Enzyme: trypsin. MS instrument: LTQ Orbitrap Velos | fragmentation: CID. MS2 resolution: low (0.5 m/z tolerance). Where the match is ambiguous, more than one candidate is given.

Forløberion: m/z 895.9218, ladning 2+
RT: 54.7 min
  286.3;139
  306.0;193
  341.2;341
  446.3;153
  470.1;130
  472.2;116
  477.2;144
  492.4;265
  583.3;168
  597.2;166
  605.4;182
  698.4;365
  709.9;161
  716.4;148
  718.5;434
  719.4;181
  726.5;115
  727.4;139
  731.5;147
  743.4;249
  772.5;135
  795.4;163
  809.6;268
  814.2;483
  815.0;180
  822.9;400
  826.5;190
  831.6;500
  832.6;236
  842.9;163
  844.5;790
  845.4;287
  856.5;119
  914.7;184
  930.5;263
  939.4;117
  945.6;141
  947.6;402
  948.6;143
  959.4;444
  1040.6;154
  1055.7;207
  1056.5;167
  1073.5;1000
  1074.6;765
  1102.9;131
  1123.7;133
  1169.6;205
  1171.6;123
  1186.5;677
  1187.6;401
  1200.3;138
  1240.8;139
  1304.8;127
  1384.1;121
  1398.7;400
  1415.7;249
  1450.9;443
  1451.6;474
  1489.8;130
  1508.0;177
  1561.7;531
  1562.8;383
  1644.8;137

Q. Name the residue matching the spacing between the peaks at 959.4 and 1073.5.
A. The gap comes to 114.1. The residue that fits is asparagine (N), residue mass 114.0.

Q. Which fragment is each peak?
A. y3 341.2 | y4 470.1 | y5 583.3 | y6 743.4 | y7 844.5 | y8 959.4 | y9 1073.5 | y10 1186.5 | y13 1561.7 | b4 492.4 | b5 605.4 | b6 718.5 | b8 947.6 | b12 1450.9 | b13 1508.0 | b14 1644.8 | b14^2 822.9 | y7-18 826.5 | y10-17 1169.6 | b8-17 930.5 | b11-17 1304.8 | b13-18 1489.8 | b6+i 719.4 | y7+i 845.4 | b8+i 948.6 | y9+i 1074.6 | y10+i 1187.6 | y13+i 1562.8

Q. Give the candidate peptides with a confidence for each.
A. TKFDLLNDTC(+57.02)LEGHQ
Assignment confidence: 0.99

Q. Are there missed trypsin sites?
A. Cleavage did not occur after K2; the total is 1.

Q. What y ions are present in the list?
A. y3, y4, y5, y6, y7, y8, y9, y10 and y13.

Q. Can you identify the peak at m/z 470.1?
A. m/z: 470.1 | Ion: y4 | Description: the last 4 residues (EGHQ), charge 1+